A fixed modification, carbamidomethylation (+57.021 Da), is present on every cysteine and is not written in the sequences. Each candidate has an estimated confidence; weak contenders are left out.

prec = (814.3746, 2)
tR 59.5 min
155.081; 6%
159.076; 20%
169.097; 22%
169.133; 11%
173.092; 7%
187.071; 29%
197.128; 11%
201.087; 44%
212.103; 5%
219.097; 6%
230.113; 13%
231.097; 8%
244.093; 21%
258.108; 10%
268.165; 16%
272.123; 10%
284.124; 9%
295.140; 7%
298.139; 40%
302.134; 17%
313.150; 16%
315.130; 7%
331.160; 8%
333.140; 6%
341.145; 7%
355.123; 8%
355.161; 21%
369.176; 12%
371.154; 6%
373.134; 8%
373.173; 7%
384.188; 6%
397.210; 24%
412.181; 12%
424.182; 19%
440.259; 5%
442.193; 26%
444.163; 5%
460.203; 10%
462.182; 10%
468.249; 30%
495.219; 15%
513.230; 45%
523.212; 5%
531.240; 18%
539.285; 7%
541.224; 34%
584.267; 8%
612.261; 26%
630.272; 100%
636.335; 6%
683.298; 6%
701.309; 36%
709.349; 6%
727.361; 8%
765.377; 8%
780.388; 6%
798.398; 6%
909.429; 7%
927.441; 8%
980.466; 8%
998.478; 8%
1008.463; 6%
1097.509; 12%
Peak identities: y2 219.097 | y4 333.140 | y5 462.182 | y7 630.272 | y8 701.309 | y12 1097.509 | b2 159.076 | b3 230.113 | b4 331.160 | b5 460.203 | b6 531.240 | b8 727.361 | b9 798.398 | b10 927.441 | b11 998.478 | y2-H2O 201.087 | y3-H2O 258.108 | y4-H2O 315.130 | y7-H2O 612.261 | y8-H2O 683.298 | b3-H2O 212.103 | b4-H2O 313.150 | b5-H2O 442.193 | b6-H2O 513.230 | b8-H2O 709.349 | b9-H2O 780.388 | b10-H2O 909.429 | b11-H2O 980.466 | AT-H2O internal 155.081 | AP internal 169.097 | PV-CO internal 169.133 | AT internal 173.092 | EG internal 187.071 | PV internal 197.128 | TE internal 231.097 | EGG internal 244.093 | APV internal 268.165 | AEA internal 272.123 | ATE-H2O internal 284.124 | EAP internal 298.139 | ATE internal 302.134 | PAEG internal 355.161 | AEAP internal 369.176 | EGGE internal 373.134 | AATE internal 373.173 | EAPV internal 397.210 | PAEGG internal 412.181 | PAEGGE internal 541.224
Proposed peptide: SAATEAPVAEAPAEGGEA
Confidence: 0.99
Calculated mass: 1626.7373 Da
Precursor mass error: -1.6 ppm
Share of listed intensity explained: 84%
From protein: Large ribosomal subunit protein uL3 (rplC, Q5LLU6)
Measured neutral mass: 1626.735 Da

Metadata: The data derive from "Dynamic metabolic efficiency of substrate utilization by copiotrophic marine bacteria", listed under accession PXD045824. The study covers Alteromonas macleodii and Ruegeria pomeroyi DSS-3. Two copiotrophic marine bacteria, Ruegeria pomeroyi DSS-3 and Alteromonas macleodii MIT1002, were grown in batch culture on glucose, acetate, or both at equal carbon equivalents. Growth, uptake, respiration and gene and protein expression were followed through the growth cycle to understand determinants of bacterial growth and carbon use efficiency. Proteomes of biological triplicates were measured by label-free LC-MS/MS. Sample conditions: strain: DSS-3; material: cells; medium: acetate. Protease: trypsin. Acquired on Orbitrap Fusion.